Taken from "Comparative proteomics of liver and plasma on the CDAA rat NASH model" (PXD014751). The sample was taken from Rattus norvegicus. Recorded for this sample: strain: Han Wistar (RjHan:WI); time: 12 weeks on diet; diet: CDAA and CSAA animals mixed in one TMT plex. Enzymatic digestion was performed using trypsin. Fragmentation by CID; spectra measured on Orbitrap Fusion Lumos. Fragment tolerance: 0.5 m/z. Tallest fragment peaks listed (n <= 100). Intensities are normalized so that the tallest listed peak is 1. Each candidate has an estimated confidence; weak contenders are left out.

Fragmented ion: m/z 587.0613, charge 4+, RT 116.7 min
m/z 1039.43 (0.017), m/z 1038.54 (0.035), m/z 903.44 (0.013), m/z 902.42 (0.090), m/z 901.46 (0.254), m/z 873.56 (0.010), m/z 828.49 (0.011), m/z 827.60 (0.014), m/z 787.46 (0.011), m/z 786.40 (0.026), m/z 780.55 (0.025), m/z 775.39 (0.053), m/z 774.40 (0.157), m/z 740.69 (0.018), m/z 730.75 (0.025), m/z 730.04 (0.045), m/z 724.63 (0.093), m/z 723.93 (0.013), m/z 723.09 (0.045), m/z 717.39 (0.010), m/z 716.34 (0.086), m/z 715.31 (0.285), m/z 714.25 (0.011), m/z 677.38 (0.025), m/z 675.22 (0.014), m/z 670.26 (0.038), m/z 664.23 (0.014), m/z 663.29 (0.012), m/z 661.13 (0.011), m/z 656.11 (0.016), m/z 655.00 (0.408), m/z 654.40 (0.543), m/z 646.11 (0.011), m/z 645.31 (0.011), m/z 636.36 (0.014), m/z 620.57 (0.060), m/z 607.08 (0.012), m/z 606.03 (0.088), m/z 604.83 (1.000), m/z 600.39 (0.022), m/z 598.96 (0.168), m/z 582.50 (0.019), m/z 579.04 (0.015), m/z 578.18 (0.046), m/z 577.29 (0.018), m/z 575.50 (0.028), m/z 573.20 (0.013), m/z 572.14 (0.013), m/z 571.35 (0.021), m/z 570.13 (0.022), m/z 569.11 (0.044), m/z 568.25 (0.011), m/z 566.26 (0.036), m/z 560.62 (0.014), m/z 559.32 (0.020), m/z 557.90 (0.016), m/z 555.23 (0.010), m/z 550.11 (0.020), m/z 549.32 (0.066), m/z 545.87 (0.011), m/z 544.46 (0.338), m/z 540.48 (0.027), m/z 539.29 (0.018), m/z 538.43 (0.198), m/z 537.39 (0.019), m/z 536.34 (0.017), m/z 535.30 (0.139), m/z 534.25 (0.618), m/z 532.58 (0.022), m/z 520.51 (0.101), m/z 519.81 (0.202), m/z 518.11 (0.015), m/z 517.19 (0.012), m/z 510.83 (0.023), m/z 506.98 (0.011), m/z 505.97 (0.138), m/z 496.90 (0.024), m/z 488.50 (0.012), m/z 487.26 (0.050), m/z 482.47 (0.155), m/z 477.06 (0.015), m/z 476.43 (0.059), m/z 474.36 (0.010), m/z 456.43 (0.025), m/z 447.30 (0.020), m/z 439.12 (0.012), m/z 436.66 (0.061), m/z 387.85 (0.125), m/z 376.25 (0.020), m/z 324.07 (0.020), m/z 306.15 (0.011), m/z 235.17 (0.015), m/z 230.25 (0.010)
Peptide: (tmt)-GAELDADHPGFK(tmt)DPVYR, 99%
Molecular formula: C100[13C]8H163N25[15N]2O31; Precursor error: -2.4 ppm; Explained intensity: 62%; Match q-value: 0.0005; Organism: Rattus norvegicus; Measured neutral mass: 2344.216 Da; Termini: one end was not made by the enzyme; Stretches of unproven order: G1-E3, P9-D13, P14-Y16
Fragment matches: 482.47 = y10+++, 487.26 = b3, 519.81 = b8++, 534.25 = y4, 535.30 = y4 isotope, 538.43 = y12-H2O+++, 544.46 = y12+++, 600.39 = b4, 604.83 = b13+++, 654.40 = y9++, 715.31 = b5, 716.34 = b5 isotope, 723.09 = y10++, 724.63 = b16+++, 780.55 = y11++, 786.40 = b6, 787.46 = b6 isotope, 901.46 = b7, 902.42 = b7 isotope, 1038.54 = b8, 1039.43 = b8 isotope